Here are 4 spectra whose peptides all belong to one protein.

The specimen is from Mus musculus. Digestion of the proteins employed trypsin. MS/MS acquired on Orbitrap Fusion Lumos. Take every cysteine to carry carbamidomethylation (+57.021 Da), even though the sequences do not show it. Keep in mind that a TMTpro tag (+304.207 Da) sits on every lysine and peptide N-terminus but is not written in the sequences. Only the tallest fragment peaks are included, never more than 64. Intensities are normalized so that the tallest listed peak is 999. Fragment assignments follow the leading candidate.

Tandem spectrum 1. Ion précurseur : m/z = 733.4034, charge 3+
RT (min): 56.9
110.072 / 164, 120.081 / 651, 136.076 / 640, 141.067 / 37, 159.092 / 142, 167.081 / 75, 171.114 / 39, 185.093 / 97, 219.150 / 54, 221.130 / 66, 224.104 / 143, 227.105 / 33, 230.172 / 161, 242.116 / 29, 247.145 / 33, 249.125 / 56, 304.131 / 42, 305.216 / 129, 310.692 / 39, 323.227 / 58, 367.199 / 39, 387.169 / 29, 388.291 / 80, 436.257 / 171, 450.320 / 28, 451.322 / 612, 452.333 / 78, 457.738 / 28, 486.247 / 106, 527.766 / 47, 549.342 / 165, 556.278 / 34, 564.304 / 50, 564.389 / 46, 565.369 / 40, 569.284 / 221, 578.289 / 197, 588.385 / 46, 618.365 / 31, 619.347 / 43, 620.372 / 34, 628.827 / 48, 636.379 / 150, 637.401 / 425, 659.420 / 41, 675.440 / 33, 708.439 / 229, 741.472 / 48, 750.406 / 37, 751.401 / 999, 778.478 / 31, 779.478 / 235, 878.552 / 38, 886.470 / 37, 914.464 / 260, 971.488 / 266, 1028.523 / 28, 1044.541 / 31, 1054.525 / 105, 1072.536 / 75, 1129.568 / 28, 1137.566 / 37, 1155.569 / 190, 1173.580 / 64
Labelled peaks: {"451.322": "y1 +K", "637.401": "y2 +W", "708.439": "y3 +A", "779.478": "y4 +A", "878.552": "y5 +V", "436.257": "b1 +M", "549.342": "b2 +L", "636.379": "b3 +S", "751.401": "b4 +D", "914.464": "b5 +Y", "971.488": "b6 +G", "1072.536": "b7 +T", "1173.580": "b8 +T", "620.372": "y2-NH3", "310.692": "y2-NH3++", "618.365": "b3-H2O", "1054.525": "b7-H2O", "1155.569": "b8-H2O", "886.470": "a5", "1044.541": "a7", "171.114": "internal VA", "219.150": "internal FV-CO", "221.130": "internal TF-CO", "247.145": "internal FV", "249.125": "internal TF", "120.081": "imm F", "136.076": "imm Y", "159.092": "imm W", "305.216": "cleaved tag"}
Candidates:
1. MLSDYGTTFVAAWK, very high

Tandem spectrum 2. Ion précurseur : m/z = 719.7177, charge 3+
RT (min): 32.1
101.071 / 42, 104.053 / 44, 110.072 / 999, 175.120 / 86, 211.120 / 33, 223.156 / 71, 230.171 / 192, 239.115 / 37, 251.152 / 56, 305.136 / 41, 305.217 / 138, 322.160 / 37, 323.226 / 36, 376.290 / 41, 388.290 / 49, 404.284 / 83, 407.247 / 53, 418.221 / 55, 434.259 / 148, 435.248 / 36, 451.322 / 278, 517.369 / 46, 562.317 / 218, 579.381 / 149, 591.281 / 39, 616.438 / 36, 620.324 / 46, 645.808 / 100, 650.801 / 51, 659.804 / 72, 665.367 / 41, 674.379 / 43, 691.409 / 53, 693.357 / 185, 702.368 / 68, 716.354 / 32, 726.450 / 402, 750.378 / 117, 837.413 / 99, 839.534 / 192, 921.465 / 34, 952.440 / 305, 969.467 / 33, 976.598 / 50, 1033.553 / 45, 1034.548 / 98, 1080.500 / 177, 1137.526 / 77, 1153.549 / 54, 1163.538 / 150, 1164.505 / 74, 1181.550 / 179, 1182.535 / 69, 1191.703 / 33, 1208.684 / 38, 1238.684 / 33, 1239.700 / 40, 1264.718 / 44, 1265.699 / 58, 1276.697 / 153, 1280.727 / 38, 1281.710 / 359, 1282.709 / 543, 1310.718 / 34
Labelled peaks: {"451.322": "y1 +K", "579.381": "y2 +Q", "726.450": "y3 +F", "839.534": "y4 +L", "976.598": "y5 +H", "434.259": "b1 +E", "562.317": "b2 +Q", "693.357": "b3 +M", "750.378": "b4 +G", "837.413": "b5 +S", "952.440": "b6 +D", "1080.500": "b7 +Q", "1181.550": "b8 +T", "659.804": "b9++ +H", "716.354": "b10++ +L", "1163.538": "b8-H2O", "650.801": "b9-H2O++", "665.367": "a3", "1153.549": "a8", "211.120": "internal TH-CO", "223.156": "internal HL-CO", "239.115": "internal TH", "251.152": "internal HL", "101.071": "imm Q", "104.053": "imm M", "110.072": "imm H", "305.217": "cleaved tag"}
Candidates:
1. EQMGSDQTHLFQK, very high

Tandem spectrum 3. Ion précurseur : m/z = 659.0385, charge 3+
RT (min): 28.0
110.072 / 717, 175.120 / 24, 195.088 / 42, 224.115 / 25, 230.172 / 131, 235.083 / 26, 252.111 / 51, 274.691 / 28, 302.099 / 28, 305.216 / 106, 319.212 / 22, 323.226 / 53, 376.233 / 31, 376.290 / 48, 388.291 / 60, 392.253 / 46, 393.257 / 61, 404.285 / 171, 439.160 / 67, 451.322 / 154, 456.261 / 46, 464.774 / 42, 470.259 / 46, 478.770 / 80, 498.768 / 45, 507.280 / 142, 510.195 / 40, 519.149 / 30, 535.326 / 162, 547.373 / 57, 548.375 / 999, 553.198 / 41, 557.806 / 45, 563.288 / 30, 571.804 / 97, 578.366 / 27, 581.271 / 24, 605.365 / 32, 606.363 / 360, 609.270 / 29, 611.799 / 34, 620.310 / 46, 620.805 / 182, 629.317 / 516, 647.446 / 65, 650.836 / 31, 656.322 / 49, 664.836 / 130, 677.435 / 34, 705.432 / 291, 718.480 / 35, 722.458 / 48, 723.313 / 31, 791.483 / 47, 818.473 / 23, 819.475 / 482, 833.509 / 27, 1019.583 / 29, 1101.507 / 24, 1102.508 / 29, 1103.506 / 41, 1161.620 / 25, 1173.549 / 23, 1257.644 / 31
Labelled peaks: {"451.322": "y1 +K", "548.375": "y2 +P", "274.691": "y2++", "647.446": "y3 +V", "718.480": "y4 +A", "833.509": "y5 +D", "1019.583": "y7 +GE", "404.285": "b1 +V", "535.326": "b2 +M", "606.363": "b3 +A", "705.432": "b4 +V", "819.475": "b5 +N", "478.770": "b6++ +H", "507.280": "b7++ +G", "571.804": "b8++ +E", "629.317": "b9++ +D", "664.836": "b10++ +A", "470.259": "b6-NH3++", "498.768": "b7-NH3++", "563.288": "b8-NH3++", "620.310": "b9-H2O++", "620.805": "b9-NH3++", "656.322": "b10-NH3++", "376.290": "a1", "578.366": "a3", "677.435": "a4", "791.483": "a5", "195.088": "internal HG", "224.115": "internal NH-CO", "252.111": "internal NH", "302.099": "internal GED", "439.160": "internal HGED", "110.072": "imm H", "305.216": "cleaved tag"}
Candidates:
1. VMAVNHGEDAVPK, very high

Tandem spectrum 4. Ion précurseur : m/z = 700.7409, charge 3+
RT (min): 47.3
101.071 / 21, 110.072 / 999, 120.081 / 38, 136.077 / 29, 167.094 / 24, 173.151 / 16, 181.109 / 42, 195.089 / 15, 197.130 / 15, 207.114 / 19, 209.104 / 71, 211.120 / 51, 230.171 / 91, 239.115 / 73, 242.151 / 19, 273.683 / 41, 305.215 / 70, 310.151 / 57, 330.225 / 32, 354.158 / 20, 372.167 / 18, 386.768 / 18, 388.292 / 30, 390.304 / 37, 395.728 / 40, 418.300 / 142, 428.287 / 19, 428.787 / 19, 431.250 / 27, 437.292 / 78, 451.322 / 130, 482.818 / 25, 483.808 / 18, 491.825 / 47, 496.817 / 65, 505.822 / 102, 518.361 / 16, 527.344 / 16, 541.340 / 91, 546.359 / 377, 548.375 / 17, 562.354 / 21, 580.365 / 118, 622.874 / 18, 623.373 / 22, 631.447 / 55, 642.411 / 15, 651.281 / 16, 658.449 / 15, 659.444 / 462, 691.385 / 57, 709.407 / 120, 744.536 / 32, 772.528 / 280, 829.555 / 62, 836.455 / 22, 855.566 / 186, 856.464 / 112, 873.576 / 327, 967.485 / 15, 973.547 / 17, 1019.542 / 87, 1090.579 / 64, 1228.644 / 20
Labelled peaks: {"451.322": "y1 +K", "580.365": "y2 +E", "709.407": "y3 +E", "1019.542": "y5 +YF", "1090.579": "y6 +A", "418.300": "b1 +L", "546.359": "b2 +Q", "659.444": "b3 +L", "772.528": "b4 +I", "873.576": "b5 +T", "505.822": "b6++ +H", "541.340": "b7++ +A", "622.874": "b8++ +Y", "562.354": "y2-H2O", "642.411": "b3-NH3", "855.566": "b5-H2O", "496.817": "b6-H2O++", "390.304": "a1", "518.361": "a2", "631.447": "a3", "744.536": "a4", "181.109": "internal HA-CO", "209.104": "internal HA", "211.120": "internal TH-CO", "239.115": "internal TH", "242.151": "internal QL", "310.151": "internal THA", "372.167": "internal HAY", "101.071": "imm Q", "110.072": "imm H", "120.081": "imm F", "136.077": "imm Y", "305.215": "cleaved tag", "623.373": "b8++ isotope"}
Candidates:
1. LQLITHAYFEEK, very high

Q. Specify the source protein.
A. Late secretory pathway protein AVL9 homolog (Avl9, Q80U56).

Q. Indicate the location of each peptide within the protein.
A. LQLITHAYFEEK (134-145), VMAVNHGEDAVPK (280-292), EQMGSDQTHLFQK (349-361), MLSDYGTTFVAAWK (529-542).

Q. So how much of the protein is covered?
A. 8%, that is 52 of 649 residues.